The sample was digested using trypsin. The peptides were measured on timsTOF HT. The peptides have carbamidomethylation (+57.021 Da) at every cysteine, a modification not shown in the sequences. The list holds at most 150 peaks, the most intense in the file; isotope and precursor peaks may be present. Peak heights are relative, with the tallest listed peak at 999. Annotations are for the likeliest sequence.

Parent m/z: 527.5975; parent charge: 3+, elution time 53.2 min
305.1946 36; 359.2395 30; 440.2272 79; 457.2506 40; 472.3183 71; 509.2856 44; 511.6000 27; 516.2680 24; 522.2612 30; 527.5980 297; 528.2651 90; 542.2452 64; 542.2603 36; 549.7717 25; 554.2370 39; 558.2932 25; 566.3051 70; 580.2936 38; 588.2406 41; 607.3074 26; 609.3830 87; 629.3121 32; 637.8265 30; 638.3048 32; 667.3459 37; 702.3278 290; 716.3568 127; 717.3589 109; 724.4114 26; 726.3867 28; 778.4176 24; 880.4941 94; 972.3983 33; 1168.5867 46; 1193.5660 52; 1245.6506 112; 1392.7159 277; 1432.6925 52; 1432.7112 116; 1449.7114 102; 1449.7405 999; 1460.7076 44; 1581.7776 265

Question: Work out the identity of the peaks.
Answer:
- y3, 359.2395
- y4, 472.3183
- y5, 609.3830
- y5++, 305.1946
- y6, 724.4114
- y8, 880.4941
- y9++, 509.2856
- y10++, 566.3051
- y11, 1245.6506
- y12, 1392.7159
- y13, 1449.7405
- b9, 972.3983
- y13-NH3, 1432.7112
- y13-H2O++, 716.3568
- p+++, 527.5980

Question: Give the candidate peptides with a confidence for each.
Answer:
#1 MGFNNHGVDHLLAR	99%

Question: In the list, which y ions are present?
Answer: y3, y4, y5, y6, y8, y9, y10, y11, y12 and y13.